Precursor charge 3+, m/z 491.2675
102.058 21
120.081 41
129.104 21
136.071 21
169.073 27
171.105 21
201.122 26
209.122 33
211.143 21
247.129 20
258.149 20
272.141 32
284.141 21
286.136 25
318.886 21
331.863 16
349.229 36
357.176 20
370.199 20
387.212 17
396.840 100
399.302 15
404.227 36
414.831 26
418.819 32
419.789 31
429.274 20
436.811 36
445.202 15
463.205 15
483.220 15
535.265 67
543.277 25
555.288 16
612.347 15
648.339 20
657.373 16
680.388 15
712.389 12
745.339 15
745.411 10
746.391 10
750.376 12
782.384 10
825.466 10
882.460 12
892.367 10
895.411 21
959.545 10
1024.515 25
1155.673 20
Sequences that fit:
#1 GIEKDIAPIMTGAR	0.90
Modified residues: none
Molecular formula: C63H110N18O20S
Calculated mass: 1470.7864 Da
Precursor mass error: -3.9 ppm
Explained intensity: 16%
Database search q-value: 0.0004
From protein: Molybdopterin molybdenumtransferase (Cgl0212, Q8NTU0)
Species: Corynebacterium glutamicum
Observed mass: 1470.781 Da
Stretches of unproven order: G1-D5, I6-A7, T11-R14
Identified fragments: {"272.14": "b5^2", "404.23": "y4", "535.27": "y5", "543.28": "b5", "648.34": "y6", "745.41": "y7"}

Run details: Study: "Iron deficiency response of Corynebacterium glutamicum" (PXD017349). Material from Corynebacterium glutamicum ATCC 13032 was analysed. Conditions of this sample: strain: ATCC 13032; genotype: wild type; material: cells; medium: glucose minimal medium; time: late exponential phase; treatment: regular iron; dose: 36 µM iron. The proteins were cleaved with trypsin. The peptides were measured on TripleTOF 6600.